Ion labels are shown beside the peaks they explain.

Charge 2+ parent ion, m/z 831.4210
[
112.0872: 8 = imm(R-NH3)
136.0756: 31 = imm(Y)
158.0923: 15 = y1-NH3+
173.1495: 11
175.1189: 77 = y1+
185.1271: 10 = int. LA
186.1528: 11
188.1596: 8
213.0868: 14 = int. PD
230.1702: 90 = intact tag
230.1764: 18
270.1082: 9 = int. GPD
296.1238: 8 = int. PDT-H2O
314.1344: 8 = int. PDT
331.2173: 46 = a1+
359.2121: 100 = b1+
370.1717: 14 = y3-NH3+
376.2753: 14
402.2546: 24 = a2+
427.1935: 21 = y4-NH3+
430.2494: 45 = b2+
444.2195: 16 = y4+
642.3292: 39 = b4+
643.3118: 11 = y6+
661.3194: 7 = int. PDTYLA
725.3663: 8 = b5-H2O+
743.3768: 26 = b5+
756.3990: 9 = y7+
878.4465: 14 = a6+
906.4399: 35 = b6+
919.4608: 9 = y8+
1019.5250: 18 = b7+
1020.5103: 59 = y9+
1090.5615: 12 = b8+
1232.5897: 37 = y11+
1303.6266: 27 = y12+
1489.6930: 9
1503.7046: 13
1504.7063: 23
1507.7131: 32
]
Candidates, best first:
* [+229.1629]-EAPDTYLAQGPDR - 99%
PTMs: a TMT 6/10/11-plex tag on the N-terminus
Formula: C69[13C]4H113N18[15N]O25
Monoisotopic mass: 1660.8260 Da
Error: +0.9 ppm
Share of listed intensity explained: 86%
Bonds covered: 9 of 12
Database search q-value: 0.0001
From protein: NF-kappa-B inhibitor beta (NFKBIB, Q15653)
Position in protein: 156-168
Neutral mass: 1660.827 Da
Order not fixed by the main ion series: P3-D4, G10-D12

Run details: organism=Homo sapiens. Sample details: run type: fraction series; material: cells; fraction: 1. The protease used was trypsin. Instrument and fragmentation method: Q Exactive HF, HCD.